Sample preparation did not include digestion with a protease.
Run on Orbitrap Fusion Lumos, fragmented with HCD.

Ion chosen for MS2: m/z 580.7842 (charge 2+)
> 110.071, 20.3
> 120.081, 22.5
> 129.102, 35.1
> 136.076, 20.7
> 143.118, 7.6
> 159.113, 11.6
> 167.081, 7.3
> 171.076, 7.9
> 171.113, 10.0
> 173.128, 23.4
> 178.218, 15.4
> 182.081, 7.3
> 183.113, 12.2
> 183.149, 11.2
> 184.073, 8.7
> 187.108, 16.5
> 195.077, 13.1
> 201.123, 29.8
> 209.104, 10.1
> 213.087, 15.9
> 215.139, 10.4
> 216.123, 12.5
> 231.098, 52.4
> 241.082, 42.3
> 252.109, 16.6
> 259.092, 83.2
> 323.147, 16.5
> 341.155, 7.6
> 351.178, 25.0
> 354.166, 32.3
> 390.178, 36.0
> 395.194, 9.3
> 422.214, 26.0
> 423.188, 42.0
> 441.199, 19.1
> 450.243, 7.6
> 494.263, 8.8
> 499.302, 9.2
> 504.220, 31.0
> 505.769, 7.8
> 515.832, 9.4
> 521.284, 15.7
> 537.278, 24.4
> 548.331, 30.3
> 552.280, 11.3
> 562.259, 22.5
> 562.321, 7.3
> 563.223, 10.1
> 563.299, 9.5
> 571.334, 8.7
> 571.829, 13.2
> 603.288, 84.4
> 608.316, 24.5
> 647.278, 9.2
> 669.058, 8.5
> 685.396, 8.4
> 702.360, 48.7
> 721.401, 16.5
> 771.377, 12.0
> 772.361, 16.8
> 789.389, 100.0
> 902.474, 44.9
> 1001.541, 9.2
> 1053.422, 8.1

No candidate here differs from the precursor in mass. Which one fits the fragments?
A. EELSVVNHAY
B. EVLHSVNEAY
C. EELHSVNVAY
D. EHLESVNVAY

A, i.e. EELSVVNHAY.

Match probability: 99%
Labelled peaks: 182.08 (y1+), 390.18 (y3+), 504.22 (y4+), 603.29 (y5+), 702.36 (y6+), 789.39 (y7+), 395.19 (y7++), 902.47 (y8+), 259.09 (b2+), 772.36 (y7-NH3+), 241.08 (b2-H2O+), 354.17 (b3-H2O+), 441.20 (b4-H2O+), 231.10 (a2+), 159.11 (int. SV-CO), 173.13 (int. LS-CO), 183.11 (int. LS-H2O), 187.11 (int. SV), 201.12 (int. LS), 209.10 (int. HA), 252.11 (int. NH), 323.15 (int. NHA), 351.18 (int. VNH), 422.21 (int. VNHA), 450.24 (int. VVNH), 110.07 (imm H), 136.08 (imm Y)